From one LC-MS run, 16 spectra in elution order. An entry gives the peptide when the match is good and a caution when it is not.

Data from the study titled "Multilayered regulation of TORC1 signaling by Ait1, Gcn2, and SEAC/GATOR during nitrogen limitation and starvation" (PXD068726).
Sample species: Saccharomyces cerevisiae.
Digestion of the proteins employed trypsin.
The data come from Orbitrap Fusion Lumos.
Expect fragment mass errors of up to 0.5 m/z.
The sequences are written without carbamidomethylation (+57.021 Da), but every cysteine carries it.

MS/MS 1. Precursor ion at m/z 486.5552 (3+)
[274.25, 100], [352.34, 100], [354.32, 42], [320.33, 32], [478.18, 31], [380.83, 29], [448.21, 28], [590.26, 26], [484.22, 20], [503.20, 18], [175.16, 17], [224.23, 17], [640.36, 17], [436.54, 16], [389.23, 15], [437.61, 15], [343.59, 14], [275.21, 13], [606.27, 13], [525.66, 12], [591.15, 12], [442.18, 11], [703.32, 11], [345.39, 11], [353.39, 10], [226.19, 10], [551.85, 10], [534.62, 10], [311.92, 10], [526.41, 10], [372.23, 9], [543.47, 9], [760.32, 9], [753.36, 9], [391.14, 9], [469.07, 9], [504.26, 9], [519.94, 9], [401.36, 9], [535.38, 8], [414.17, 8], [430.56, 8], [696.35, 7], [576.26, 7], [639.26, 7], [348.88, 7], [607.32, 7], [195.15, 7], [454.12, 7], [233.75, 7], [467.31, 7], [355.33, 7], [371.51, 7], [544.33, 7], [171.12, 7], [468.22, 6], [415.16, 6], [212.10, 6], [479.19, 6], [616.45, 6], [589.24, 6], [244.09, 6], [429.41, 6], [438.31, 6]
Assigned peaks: [(175.16, "y1 +R"), (274.25, "y2 +V"), (389.23, "y3 +D"), (195.15, "y3++"), (503.20, "y4 +N"), (590.26, "y5 +S"), (703.32, "y6 +L"), (352.34, "y6++"), (478.18, "b8++"), (551.85, "y10-H3PO4++"), (616.45, "y11-H3PO4++"), (484.22, "b4-NH3"), (429.41, "b8-H3PO4++"), (526.41, "b9-H2O++"), (372.23, "y3-NH3 or y9+++"), (591.15, "y5 M+1")]
Rank 1: QESRSS(+79.97)LSNDVR
Confidence: toss-up, 55%
Other contenders: QESRS(+79.97)SLSNDVR (long shot, 35%); QES(+79.97)RSSLSNDVR (long shot, 5%)

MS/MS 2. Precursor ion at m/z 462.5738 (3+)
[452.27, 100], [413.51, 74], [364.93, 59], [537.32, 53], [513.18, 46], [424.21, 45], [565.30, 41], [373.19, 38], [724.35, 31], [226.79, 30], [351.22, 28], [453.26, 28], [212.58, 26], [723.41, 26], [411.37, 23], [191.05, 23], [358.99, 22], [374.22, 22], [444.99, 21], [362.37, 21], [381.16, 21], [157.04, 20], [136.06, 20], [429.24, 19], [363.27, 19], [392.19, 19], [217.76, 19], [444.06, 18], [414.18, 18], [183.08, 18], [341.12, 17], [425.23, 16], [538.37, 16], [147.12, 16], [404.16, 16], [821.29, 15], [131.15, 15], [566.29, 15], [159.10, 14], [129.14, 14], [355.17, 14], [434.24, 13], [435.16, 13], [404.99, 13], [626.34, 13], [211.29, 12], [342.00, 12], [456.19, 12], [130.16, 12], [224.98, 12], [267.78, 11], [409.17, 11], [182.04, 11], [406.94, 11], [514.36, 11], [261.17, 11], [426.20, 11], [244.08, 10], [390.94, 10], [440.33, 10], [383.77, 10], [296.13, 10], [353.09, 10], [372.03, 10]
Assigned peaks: [(147.12, "y1 +K"), (373.19, "y3 +PE"), (724.35, "y6 +LGT(+79.97)"), (821.29, "y7 +P"), (411.37, "y7++"), (381.16, "b3 +RHS"), (191.05, "b3++"), (452.27, "b4 +A"), (226.79, "b4++"), (565.30, "b5 +I"), (355.17, "y3-H2O"), (456.19, "y4-H3PO4"), (513.18, "y5-H3PO4"), (626.34, "y6-H3PO4"), (723.41, "y7-H3PO4"), (434.24, "b4-H2O"), (424.21, "a4"), (453.26, "b4 M+1"), (514.36, "y5-H3PO4 M+1"), (566.29, "b5 M+1")]
Rank 1: RHSAIPLGT(+79.97)PEK
Confidence: near certain, 99%
Share of listed intensity explained: 41%; Order taken from the database: R1-S3, L7-T9, P10-E11

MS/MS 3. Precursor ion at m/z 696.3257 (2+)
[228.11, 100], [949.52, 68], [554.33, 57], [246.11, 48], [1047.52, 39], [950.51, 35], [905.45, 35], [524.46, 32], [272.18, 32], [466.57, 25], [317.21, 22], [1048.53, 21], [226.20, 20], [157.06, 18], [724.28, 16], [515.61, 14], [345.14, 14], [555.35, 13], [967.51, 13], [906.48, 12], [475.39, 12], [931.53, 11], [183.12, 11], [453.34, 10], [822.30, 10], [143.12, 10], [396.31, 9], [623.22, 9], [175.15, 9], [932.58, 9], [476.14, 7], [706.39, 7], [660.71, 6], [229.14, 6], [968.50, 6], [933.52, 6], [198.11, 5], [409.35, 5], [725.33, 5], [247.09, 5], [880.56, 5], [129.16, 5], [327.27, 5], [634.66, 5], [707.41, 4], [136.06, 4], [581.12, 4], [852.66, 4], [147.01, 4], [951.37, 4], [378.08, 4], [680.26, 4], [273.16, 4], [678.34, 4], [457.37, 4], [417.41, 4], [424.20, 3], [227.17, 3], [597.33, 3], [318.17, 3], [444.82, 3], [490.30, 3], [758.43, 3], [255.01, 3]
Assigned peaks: [(272.18, "y2 +PR"), (457.37, "y4 +GQ"), (554.33, "y5 +P"), (822.30, "y7 +TS(+79.97)"), (1047.52, "y9 +PQ"), (524.46, "y9++"), (246.11, "b3 +SSA"), (345.14, "b4 +V"), (623.22, "y6-H3PO4"), (724.28, "y7-H3PO4"), (949.52, "y9-H3PO4"), (475.39, "y9-H3PO4++"), (157.06, "b2-H2O"), (228.11, "b3-H2O"), (327.27, "b4-H2O"), (424.20, "b5-H2O"), (147.01, "a2"), (317.21, "a4"), (175.15, "y1 or b2"), (555.35, "y5 M+1"), (725.33, "y7-H3PO4 M+1")]
Rank 1: SSAVPQTS(+79.97)PGQPR
Confidence: very likely, 95%
Share of listed intensity explained: 59%; Order taken from the database: S1-A3, P5-Q6, T7-S8, G10-Q11, P12-R13

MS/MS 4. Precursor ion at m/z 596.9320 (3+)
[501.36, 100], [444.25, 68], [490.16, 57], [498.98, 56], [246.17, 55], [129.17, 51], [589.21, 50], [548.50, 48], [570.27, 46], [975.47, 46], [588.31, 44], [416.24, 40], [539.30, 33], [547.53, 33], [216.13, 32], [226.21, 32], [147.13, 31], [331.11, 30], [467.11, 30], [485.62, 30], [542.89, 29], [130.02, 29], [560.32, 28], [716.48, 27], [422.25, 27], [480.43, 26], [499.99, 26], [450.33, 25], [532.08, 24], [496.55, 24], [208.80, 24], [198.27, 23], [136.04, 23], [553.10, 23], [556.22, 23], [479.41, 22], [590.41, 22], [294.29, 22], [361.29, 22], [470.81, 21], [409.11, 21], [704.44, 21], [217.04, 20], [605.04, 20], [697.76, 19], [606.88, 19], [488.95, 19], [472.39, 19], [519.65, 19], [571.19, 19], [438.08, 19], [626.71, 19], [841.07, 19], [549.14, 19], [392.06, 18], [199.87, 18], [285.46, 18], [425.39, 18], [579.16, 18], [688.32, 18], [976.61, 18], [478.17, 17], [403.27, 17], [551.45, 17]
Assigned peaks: [(147.13, "y1 +K"), (246.17, "y2 +V"), (361.29, "y3 +D"), (490.16, "y4 +E"), (589.21, "y5 +V"), (704.44, "y6 +D"), (331.11, "b3 +RSS"), (444.25, "b4 +I"), (501.36, "b5 +G"), (588.31, "b6 +S"), (716.48, "b7 +Q"), (416.24, "b8++ +D"), (226.21, "b2-H2O"), (570.27, "b6-H2O"), (216.13, "a2"), (560.32, "a6"), (129.17, "a1 or y1-H2O"), (571.19, "b6-H2O M+1"), (590.41, "y5 M+1")]
Rank 1: RSSIGSQDS(+79.97)SDVEDVK
Confidence: likely, 75%
Other contenders: RSSIGSQDSS(+79.97)DVEDVK (long shot, 25%)

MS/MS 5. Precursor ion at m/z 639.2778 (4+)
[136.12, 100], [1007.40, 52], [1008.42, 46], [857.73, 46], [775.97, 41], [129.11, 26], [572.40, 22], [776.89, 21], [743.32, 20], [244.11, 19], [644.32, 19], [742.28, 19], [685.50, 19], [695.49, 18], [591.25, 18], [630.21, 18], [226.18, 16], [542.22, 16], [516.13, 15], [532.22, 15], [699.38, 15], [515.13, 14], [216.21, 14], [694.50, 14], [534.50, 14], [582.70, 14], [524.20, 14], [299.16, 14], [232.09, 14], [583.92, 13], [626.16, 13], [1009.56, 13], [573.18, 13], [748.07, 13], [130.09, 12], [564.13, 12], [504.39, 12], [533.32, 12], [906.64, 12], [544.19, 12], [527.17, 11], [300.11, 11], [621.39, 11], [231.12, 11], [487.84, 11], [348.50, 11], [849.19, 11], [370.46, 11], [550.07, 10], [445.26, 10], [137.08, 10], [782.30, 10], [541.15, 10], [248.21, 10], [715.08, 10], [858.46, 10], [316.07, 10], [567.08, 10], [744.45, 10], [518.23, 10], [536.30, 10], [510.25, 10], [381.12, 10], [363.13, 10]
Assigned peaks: [(232.09, "y2 +GR"), (532.22, "y4 +YH"), (695.49, "y5 +Y"), (782.30, "y6 +S"), (1007.40, "y8 +PQ"), (504.39, "y8++"), (694.50, "y11++ +ENH"), (775.97, "y12++ +Y"), (857.73, "y13++ +Y"), (216.21, "b2 +SK"), (742.28, "b6"), (299.16, "b3-H3PO4"), (644.32, "b6-H3PO4"), (743.32, "b7-H3PO4"), (136.12, "immonium Y"), (744.45, "b7-H3PO4 M+1")]
Rank 1: SKT(+79.97)ESEVYYENHPQSYYHGR
Confidence: toss-up, 55%
Other contenders: SKTES(+79.97)EVYYENHPQSYYHGR (long shot, 25%); SKTESEVY(+79.97)YENHPQSYYHGR (long shot, 10%); S(+79.97)KTESEVYYENHPQSYYHGR (long shot, 5%)

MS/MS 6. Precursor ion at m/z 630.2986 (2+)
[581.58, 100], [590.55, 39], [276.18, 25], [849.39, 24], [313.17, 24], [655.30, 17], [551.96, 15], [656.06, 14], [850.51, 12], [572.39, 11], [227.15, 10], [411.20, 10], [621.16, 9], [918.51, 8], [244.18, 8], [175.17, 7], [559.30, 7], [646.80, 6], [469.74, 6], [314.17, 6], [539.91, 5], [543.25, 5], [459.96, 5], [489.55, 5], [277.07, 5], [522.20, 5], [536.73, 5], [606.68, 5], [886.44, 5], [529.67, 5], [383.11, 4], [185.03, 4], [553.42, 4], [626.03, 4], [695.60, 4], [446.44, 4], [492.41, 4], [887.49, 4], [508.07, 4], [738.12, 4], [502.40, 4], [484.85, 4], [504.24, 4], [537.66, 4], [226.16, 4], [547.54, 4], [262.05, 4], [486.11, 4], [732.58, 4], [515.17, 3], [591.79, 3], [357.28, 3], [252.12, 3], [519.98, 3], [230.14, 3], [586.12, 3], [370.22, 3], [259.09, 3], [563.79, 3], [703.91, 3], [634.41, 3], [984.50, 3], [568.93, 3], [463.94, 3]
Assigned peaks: [(175.17, "y1 +R"), (276.18, "y2 +T"), (504.24, "y4 +VE"), (849.39, "y7 +PFT"), (244.18, "b2 +SR"), (411.20, "b3 +S(+79.97)"), (655.30, "b5 +PF"), (984.50, "b8 +TVE"), (918.51, "y8-H3PO4"), (226.16, "b2-H2O"), (227.15, "b2-NH3"), (313.17, "b3-H3PO4"), (886.44, "b8-H3PO4"), (383.11, "a3"), (581.58, "precursor-H3PO4++"), (621.16, "precursor-H2O++"), (850.51, "y7 M+1")]
Rank 1: SRS(+79.97)PFTVETR
Confidence: near certain, 99%
Share of listed intensity explained: 52%; Order taken from the database: S1-R2, P4-F5, V7-E8

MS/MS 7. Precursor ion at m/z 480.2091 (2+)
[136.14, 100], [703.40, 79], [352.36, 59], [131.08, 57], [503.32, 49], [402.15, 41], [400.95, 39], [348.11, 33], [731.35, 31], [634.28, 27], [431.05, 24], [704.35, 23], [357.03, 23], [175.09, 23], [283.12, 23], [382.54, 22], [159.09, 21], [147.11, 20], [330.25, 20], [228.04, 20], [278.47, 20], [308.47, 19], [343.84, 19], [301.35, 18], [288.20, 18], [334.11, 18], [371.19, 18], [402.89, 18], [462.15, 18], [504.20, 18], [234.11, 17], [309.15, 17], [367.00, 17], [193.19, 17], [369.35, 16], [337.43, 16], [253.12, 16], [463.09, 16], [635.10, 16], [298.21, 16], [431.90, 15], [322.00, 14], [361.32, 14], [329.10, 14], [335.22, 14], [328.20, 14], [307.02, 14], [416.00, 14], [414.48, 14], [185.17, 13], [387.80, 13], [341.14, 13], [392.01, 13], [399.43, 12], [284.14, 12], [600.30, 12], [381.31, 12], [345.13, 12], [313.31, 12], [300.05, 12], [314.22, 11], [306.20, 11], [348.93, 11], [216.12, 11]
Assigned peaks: [(175.09, "y1 +R"), (288.20, "y2 +L"), (402.15, "y3 +N"), (503.32, "y4 +T"), (634.28, "y5 +M"), (159.09, "b2 +SA"), (703.40, "y6-H3PO4"), (352.36, "y6-H3PO4++"), (228.04, "b3-H3PO4"), (131.08, "a2"), (504.20, "y4 M+1"), (704.35, "y6-H3PO4 M+1")]
Rank 1: SAS(+79.97)MTNLR
Confidence: near certain, 98%
Share of listed intensity explained: 31%; Order taken from the database: S1-A2

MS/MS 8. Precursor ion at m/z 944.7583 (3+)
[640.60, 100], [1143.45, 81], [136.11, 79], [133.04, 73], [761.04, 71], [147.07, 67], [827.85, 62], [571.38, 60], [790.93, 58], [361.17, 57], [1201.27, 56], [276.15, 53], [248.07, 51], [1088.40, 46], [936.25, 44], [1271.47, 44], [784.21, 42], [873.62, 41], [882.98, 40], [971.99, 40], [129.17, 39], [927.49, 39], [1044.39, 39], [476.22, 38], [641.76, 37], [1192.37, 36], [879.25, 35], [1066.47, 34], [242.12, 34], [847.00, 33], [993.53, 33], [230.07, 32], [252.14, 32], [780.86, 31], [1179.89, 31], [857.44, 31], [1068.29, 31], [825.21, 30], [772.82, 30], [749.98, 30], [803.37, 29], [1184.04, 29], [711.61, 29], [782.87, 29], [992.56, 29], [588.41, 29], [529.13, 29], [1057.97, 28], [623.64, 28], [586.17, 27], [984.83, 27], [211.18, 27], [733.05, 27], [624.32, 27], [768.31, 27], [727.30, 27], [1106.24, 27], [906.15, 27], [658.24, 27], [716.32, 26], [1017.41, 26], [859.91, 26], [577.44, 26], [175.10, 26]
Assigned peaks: [(147.07, "y1 +K"), (248.07, "y2 +T"), (361.17, "y3 +L"), (571.38, "y5 +PI"), (984.83, "y17++"), (1106.24, "y19++ +EN"), (1192.37, "y21++ +GD"), (175.10, "b2 +SS"), (1179.89, "b21++"), (768.31, "y7-H3PO4"), (992.56, "y18-H3PO4++"), (733.05, "b7-H2O")]
Rank 1: SSCDGDENSTTGERLENNKS(+79.97)PILTK
Confidence: near certain, 98%
Share of listed intensity explained: 19%; Order taken from the database: C3-D4, G5-D6, E7-N8, S9-S20

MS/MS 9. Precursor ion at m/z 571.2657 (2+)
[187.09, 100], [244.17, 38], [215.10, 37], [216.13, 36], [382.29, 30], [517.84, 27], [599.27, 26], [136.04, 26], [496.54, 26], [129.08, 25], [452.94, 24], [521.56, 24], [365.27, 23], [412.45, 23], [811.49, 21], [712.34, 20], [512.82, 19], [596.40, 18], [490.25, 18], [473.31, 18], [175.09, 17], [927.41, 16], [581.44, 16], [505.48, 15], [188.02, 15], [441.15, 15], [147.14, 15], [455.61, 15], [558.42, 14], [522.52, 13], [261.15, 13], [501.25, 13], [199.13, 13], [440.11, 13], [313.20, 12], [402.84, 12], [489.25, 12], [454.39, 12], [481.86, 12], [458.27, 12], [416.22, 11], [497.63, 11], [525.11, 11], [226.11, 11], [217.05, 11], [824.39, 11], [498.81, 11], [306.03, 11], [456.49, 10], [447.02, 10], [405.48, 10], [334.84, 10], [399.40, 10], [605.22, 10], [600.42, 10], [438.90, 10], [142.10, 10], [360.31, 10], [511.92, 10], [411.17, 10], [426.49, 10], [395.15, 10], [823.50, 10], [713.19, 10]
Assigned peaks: [(147.14, "y1 +K"), (244.17, "y2 +P"), (411.17, "y3 +S(+79.97)"), (599.27, "y5 +TS"), (712.34, "y6 +I"), (927.41, "y8 +SQ"), (215.10, "b2 +DV"), (129.08, "y1-H2O"), (313.20, "y3-H3PO4"), (501.25, "y5-H3PO4"), (187.09, "a2"), (600.42, "y5 M+1"), (713.19, "y6 M+1")]
Rank 1: DVSQITSS(+79.97)PK
Confidence: near certain, 98%
Share of listed intensity explained: 30%; Order taken from the database: D1-V2, S3-Q4, T6-S7

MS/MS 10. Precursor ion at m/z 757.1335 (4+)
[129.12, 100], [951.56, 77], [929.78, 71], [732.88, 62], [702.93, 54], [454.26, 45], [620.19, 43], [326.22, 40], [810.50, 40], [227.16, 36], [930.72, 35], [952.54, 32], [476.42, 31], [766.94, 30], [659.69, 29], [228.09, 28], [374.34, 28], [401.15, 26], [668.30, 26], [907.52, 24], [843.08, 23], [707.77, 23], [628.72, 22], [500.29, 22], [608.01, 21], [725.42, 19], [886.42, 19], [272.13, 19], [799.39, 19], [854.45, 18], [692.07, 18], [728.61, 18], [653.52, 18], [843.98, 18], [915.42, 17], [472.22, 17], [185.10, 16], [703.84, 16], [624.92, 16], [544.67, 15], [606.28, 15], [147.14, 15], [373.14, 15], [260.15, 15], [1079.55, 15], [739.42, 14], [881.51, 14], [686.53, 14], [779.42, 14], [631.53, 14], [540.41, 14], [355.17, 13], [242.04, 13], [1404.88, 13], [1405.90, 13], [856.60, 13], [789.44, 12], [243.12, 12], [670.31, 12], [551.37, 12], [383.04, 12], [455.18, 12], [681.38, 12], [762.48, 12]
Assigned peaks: [(147.14, "y1 +K"), (260.15, "y2 +L"), (374.34, "y3 +N"), (725.42, "y6 +THI"), (854.45, "y7 +E"), (951.56, "y8 +P"), (476.42, "y8++"), (1079.55, "y9 +K"), (540.41, "y9++"), (1404.88, "y12 +PEV"), (702.93, "y12++"), (766.94, "y13++ +K"), (929.78, "y16++ +PEV"), (620.19, "y16+++"), (810.50, "y21+++"), (886.42, "y23+++ +EV"), (129.12, "y1-H2O"), (606.28, "y5-H2O"), (185.10, "b2-H3PO4"), (272.13, "b3-H3PO4"), (401.15, "b4-H3PO4"), (500.29, "b5-H3PO4"), (762.48, "b14-H3PO4++"), (686.53, "y18+++ or b18-H2O+++"), (915.42, "y24+++ or b16-H2O++"), (732.88, "precursor-H3PO4++++"), (952.54, "y8 M+1"), (1405.90, "y12 M+1")]
Rank 1: S(+79.97)DSEVNQEAKPEVKPEVKPETHINLK
Confidence: likely, 65%
Other contenders: SDS(+79.97)EVNQEAKPEVKPEVKPETHINLK (long shot, 35%)

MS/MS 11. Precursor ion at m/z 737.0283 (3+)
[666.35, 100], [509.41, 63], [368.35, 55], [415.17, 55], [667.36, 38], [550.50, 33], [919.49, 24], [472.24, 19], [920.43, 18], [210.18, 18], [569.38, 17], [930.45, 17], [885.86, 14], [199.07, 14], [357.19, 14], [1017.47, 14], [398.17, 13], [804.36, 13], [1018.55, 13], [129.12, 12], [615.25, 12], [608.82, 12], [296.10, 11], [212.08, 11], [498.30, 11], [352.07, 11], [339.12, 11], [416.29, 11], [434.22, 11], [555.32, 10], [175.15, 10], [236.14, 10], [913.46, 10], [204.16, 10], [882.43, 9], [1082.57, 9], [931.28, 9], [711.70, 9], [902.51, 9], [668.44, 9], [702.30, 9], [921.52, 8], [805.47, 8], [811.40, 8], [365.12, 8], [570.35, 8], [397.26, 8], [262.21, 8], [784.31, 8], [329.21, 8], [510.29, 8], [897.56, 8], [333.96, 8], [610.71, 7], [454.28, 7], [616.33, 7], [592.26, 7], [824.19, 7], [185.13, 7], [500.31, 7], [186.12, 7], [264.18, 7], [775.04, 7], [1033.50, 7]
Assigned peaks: [(204.16, "y2 +GK"), (415.17, "y4 +PN"), (615.25, "y6 +SL"), (702.30, "y7 +S"), (930.45, "y9 +NN"), (550.50, "y11++ +AV"), (811.40, "b7"), (882.43, "b8 +A"), (498.30, "b9++ +I"), (555.32, "b10++ +N"), (129.12, "y1-H2O"), (913.46, "y9-NH3"), (212.08, "b2-H2O"), (357.19, "b7-H3PO4++"), (784.31, "b8-H3PO4"), (397.26, "y4-H2O or b7-H2O++"), (398.17, "b4-H2O or y4-NH3"), (1082.57, "b11-H3PO4 or y11-H2O"), (931.28, "y9 M+1")]
Rank 1: TKEGS(+79.97)VEAINAVNNSSLPNGK
Confidence: toss-up, 50%
Other contenders: T(+79.97)KEGSVEAINAVNNSSLPNGK (toss-up, 50%)

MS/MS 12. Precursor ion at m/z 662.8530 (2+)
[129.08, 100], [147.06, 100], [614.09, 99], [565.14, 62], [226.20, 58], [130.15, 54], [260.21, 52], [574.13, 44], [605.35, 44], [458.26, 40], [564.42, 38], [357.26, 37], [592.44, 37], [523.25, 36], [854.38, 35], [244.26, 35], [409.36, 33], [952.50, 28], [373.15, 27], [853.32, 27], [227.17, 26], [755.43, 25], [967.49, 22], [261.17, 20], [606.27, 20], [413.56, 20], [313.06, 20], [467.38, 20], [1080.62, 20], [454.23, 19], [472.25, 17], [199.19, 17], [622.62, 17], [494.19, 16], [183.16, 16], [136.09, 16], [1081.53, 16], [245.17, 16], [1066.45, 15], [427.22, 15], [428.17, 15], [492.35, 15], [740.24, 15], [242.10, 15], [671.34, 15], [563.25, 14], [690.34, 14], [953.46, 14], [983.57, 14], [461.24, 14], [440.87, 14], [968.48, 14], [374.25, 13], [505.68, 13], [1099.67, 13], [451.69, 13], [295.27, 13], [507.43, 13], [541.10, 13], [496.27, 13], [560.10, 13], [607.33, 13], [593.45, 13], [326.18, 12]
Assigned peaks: [(147.06, "y1 +K"), (260.21, "y2 +L"), (373.15, "y3 +L"), (472.25, "y4 +V"), (458.26, "y8++"), (244.26, "b2 +KD"), (740.24, "b6"), (853.32, "b7 +I"), (952.50, "b8 +V"), (129.08, "y1-H2O"), (242.10, "y2-H2O"), (983.57, "y9-H3PO4"), (226.20, "b2-H2O"), (313.06, "b3-H3PO4"), (427.22, "b4-H3PO4"), (755.43, "b7-H3PO4"), (854.38, "b8-H3PO4"), (967.49, "b9-H3PO4"), (1080.62, "b10-H3PO4"), (614.09, "precursor-H3PO4++"), (953.46, "b8 M+1"), (968.48, "b9-H3PO4 M+1")]
Rank 1: KDS(+79.97)NTNIVLLK
Confidence: likely, 65%
Other contenders: KDSNT(+79.97)NIVLLK (long shot, 35%)

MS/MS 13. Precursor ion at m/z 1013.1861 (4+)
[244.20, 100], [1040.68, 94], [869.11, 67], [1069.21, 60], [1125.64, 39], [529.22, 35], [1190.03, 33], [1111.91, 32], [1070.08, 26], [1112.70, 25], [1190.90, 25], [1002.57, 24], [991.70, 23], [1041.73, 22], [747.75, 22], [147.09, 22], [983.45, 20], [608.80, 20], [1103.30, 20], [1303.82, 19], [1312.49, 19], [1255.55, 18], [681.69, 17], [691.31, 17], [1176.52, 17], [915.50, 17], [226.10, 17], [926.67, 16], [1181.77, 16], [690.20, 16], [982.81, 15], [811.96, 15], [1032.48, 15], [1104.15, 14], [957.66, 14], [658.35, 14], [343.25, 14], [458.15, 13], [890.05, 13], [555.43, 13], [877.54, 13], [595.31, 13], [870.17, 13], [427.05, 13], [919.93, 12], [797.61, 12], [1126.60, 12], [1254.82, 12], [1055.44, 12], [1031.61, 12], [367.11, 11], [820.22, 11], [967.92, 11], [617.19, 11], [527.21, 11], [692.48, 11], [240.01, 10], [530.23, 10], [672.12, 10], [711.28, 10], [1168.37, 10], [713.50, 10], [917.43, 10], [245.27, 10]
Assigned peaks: [(147.09, "y1 +K"), (244.20, "y2 +P"), (343.25, "y3 +V"), (458.15, "y4 +D"), (529.22, "y5 +A"), (658.35, "y6 +E"), (915.50, "y8 +EQ"), (1002.57, "y9 +S"), (957.66, "y16++"), (711.28, "b6"), (527.21, "b9++ +RGE"), (608.80, "b10++ +Y"), (869.11, "b14++"), (1040.68, "b17++ +NND"), (1069.21, "b18++ +G"), (1125.64, "b19++ +L"), (1190.03, "b20++ +E"), (1312.49, "b22++ +ED"), (226.10, "y2-H2O"), (1031.61, "b17-H2O++"), (530.23, "y5 M+1")]
Rank 1: RNPELTRGEYYNQDNNDGLEEDES(+79.97)ESEQEADVPK
Confidence: very likely, 85%
Other contenders: RNPELTRGEYYNQDNNDGLEEDESES(+79.97)EQEADVPK (long shot, 10%)
Share of listed intensity explained: 49%; Order taken from the database: R1-T6, R7-E9, Y11-D14, N15-D17, E21-D22, E23-E25, E27-Q28

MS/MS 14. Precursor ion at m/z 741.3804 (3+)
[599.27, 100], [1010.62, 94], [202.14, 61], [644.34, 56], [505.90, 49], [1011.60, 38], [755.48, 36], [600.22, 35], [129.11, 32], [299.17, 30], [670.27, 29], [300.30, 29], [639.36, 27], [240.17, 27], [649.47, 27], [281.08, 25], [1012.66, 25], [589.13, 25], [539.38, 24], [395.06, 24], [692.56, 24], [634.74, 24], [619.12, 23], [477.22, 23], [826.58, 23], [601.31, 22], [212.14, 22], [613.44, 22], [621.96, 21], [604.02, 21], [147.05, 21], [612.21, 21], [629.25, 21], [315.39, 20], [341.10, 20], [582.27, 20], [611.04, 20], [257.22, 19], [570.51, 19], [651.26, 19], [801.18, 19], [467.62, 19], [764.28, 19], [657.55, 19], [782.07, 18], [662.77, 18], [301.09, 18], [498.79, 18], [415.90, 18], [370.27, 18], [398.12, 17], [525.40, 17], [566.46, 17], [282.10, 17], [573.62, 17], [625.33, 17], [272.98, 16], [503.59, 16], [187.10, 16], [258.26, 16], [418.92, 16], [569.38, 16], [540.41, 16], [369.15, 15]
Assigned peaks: [(147.05, "y1 +K"), (613.44, "y5"), (1010.62, "y9"), (505.90, "y9++"), (662.77, "y12++ +LTV"), (621.96, "y17+++"), (202.14, "b2 +SN"), (272.98, "b3 +A"), (129.11, "y1-H2O"), (1011.60, "y9 M+1")]
Rank 1: SNASS(+79.97)PTSSLTVPNSVIQKPK
Confidence: toss-up, 40%
Other contenders: SNAS(+79.97)SPTSSLTVPNSVIQKPK (long shot, 10%); SNASSPTSS(+79.97)LTVPNSVIQKPK (long shot, 10%); SNASSPTS(+79.97)SLTVPNSVIQKPK (long shot, 10%); other (long shot, 30%)

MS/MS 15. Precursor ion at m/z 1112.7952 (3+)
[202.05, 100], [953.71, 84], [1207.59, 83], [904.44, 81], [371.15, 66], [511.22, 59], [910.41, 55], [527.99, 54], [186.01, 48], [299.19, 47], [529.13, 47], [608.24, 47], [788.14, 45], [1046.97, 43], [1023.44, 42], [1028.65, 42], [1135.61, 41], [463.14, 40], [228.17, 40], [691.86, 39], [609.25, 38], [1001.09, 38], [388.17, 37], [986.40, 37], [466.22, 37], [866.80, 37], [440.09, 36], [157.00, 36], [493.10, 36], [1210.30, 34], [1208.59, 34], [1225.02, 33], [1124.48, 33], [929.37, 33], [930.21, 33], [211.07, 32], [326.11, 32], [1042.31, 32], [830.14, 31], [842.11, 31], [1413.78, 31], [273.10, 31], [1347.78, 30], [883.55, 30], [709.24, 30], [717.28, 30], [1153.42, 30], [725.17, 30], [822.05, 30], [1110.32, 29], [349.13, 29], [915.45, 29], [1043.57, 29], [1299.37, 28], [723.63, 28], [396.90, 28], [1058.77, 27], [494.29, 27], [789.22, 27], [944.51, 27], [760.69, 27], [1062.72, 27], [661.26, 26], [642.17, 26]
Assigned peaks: [(349.13, "y3 +TTK"), (463.14, "y4 +N"), (709.24, "y6 +MD"), (910.41, "y8 +NS"), (1023.44, "y9 +L"), (1110.32, "y10 +S"), (1207.59, "y11 +P"), (1347.78, "y23++"), (202.05, "b2 +SN"), (273.10, "b3 +A"), (388.17, "b4 +D"), (1208.59, "y11 M+1")]
Rank 1: SNADSAPLDNANYPLS(+79.97)DHS(+79.97)PSLNSMDNTTK
Confidence: toss-up, 55%
Other contenders: SNADS(+79.97)APLDNANYPLSDHS(+79.97)PSLNSMDNTTK (long shot, 10%); SNADSAPLDNANY(+79.97)PLSDHS(+79.97)PSLNSMDNTTK (long shot, 10%); other (long shot, 25%)

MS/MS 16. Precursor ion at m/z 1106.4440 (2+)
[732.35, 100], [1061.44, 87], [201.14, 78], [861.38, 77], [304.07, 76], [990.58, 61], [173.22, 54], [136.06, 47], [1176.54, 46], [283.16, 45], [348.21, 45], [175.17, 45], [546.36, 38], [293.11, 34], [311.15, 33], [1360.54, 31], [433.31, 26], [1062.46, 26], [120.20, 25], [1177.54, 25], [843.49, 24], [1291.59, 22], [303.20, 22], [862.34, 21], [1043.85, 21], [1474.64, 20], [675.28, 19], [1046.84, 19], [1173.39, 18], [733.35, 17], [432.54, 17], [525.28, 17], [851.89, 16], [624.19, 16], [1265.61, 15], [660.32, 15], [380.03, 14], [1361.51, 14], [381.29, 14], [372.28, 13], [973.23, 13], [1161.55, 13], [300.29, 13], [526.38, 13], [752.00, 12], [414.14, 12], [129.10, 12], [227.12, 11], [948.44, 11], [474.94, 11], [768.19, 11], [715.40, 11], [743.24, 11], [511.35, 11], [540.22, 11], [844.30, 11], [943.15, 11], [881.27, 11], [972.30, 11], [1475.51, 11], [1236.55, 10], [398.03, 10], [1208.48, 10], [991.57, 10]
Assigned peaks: [(175.17, "y1 +R"), (304.07, "y2 +E"), (433.31, "y3 +E"), (546.36, "y4 +I"), (675.28, "y5 +E"), (732.35, "y6 +G"), (861.38, "y7 +E"), (990.58, "y8 +E"), (1061.44, "y9 +A"), (1176.54, "y10 +D"), (1291.59, "y11 +D"), (201.14, "b2 +SL"), (348.21, "b3 +F"), (511.35, "b4 +Y"), (715.40, "y6-NH3"), (843.49, "y7-H2O"), (1360.54, "y12-H3PO4"), (1474.64, "y13-H3PO4"), (173.22, "a2"), (120.20, "immonium F"), (136.06, "immonium Y"), (733.35, "y6 M+1"), (844.30, "y7-H2O M+1"), (862.34, "y7 M+1"), (991.57, "y8 M+1"), (1062.46, "y9 M+1"), (1177.54, "y10 M+1"), (1361.51, "y12-H3PO4 M+1"), (1475.51, "y13-H3PO4 M+1")]
Rank 1: SLFYENS(+79.97)DDAEEGEIEER
Confidence: near certain, 98%
Share of listed intensity explained: 66%; Order taken from the database: S1-L2, E5-S7